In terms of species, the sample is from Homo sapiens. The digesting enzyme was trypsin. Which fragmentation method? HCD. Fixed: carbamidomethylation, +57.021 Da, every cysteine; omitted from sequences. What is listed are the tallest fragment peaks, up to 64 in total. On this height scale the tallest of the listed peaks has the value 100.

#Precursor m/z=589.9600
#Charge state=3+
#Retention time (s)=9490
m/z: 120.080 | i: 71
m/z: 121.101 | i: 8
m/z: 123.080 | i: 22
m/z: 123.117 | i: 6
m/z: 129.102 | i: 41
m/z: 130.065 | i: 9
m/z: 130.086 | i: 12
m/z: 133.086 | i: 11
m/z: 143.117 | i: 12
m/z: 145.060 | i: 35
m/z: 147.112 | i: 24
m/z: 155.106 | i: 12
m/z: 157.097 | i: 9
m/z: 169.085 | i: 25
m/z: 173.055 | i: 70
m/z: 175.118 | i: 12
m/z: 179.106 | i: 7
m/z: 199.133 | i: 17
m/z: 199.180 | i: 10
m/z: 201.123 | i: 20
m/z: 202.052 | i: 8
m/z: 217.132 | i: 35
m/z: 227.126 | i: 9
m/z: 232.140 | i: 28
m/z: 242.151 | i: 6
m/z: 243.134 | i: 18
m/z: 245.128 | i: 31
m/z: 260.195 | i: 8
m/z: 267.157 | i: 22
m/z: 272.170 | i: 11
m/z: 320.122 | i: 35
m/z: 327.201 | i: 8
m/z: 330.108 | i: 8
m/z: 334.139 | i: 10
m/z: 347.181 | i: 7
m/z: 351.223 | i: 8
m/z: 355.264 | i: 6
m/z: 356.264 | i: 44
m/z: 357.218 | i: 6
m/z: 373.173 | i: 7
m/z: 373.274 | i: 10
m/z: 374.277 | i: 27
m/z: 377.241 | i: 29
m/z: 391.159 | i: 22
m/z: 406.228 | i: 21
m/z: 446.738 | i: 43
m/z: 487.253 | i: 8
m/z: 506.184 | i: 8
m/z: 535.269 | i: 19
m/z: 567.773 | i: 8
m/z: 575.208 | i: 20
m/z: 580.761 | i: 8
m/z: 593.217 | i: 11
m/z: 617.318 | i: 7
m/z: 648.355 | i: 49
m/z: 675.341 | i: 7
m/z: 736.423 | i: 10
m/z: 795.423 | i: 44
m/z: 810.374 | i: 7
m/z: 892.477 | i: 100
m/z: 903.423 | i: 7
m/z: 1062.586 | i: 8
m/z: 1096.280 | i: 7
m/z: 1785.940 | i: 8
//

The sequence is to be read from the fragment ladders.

The neutral mass calculated from the precursor m/z 589.9600 and charge 3+ is 1766.858 Da.

y ions in order from the C-terminus, measured from water plus a proton (19.018):
y1 147.112: +128.094 = K
y? 406.228: +259.116 = possibly C(+57.02) + V, or K + M, or M + Q (order not shown)
y? 535.269: +129.041 = E
y? 648.355: +113.086 = L/I
y? 795.423: +147.068 = F
y? 892.477: +97.054 = P
y? 1062.586: +170.109 = possibly A + V, or G + L/I (order not shown)
End of the y ladder to MH+: 705.28 = a stretch of undetermined residues

The b series is read from the N-terminus and starts from a proton (1.007):
b? 173.055: +172.048 = possibly D + G (order not shown)
b? 320.122: +147.067 = F
b? 391.159: +71.037 = A
b? 506.184: +115.025 = D
b? 593.217: +87.033 = S

Across the two ladders, b 593.217 to the complement of y 1062.586: 113.07 = L/I

Partial sequence: [gap 172.048]FADSL[gap 170.109]PFLE[gap 259.116]K. L is written for L/I.

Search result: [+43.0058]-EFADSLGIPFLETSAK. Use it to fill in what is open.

172.048 Da is [+43.0058]-E, whose residues add up to 172.048.
170.109 Da is GI, whose residues add up to 170.106.
259.116 Da is TSA, whose residues add up to 259.117.
The whole peptide comes to 1766.873 Da, against 1766.858 measured.

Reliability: 99%
Ions assigned: y8 at 892.48, F immonium at 120.08, b1 at 173.06, y6 at 648.36, y7 at 795.42, y8(2+) at 446.74, y1-H2O at 129.10, int PF-CO at 217.13, b2 at 320.12, a1 at 145.06, int PF at 245.13, y1 at 147.11, b3 at 391.16, y4 at 406.23, y2-NH3 at 201.12, b5-H2O at 575.21, y5 at 535.27, int LE at 243.13, y1-NH3 at 130.09, b5 at 593.22, int FAD at 334.14, b4 at 506.18, y10 at 1062.59, int PFLE at 487.25, int DSLG at 373.17